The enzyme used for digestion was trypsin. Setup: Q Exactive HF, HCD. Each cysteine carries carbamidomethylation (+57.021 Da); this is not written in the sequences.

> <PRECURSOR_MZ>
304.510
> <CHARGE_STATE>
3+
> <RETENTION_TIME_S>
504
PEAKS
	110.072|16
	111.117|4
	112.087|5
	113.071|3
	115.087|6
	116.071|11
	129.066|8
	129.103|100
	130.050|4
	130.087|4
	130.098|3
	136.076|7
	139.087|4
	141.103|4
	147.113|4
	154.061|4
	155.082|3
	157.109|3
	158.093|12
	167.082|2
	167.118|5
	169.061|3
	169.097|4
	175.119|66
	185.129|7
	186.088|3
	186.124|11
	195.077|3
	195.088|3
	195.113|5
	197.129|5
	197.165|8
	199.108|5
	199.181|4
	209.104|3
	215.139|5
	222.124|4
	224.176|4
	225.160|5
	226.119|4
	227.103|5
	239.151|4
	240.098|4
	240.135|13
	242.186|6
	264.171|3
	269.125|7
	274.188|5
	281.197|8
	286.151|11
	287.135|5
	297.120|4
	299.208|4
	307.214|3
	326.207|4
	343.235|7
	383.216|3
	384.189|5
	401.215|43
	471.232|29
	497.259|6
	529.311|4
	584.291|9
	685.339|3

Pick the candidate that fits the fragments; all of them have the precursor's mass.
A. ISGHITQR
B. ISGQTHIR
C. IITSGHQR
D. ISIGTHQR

It is C, IITSGHQR.

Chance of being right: 90%
Fragment assignments:
ion	m/z
imm(H)	110.072
imm(R-NH3)	112.087
y1-H2O	157.109
y1-NH3	158.093
y1	175.119
a2	199.181
y2-NH3	286.151
y4	497.259
y5	584.291
y6	685.339